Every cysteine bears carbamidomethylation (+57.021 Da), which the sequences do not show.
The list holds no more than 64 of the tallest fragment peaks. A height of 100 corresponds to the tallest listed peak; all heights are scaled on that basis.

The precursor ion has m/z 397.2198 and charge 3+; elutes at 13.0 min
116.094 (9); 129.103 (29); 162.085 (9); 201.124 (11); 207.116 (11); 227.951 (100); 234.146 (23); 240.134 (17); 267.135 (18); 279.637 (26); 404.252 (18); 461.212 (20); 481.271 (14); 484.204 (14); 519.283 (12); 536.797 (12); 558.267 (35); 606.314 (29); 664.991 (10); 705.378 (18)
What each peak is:
* 234.146 = y2 +SK
* 404.252 = y4 +AV
* 519.283 = y5 +D
* 606.314 = y6 +S
* 705.378 = y7 +V
* 481.271 = y9^2 +KQ
* 129.103 = y1-H2O
* 201.124 = a2
Ranked matches:
1. VEKQVSDAVSK [confident, 99%]
Monoisotopic mass: 1188.6350 Da
Matched intensity: 35%
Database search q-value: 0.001
Observed mass: 1188.638 Da
Stretches of unproven order: V1-E2, K3-Q4, A8-V9, S10-K11

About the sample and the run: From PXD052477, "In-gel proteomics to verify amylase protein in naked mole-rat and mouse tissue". Species listed for the study: Mus musculus and Heterocephalus glaber. Conditions of this sample: extract: in-gel tryptic digest. Cleaved with trypsin. Which instrument and fragmentation? Orbitrap Exploris 480 and HCD.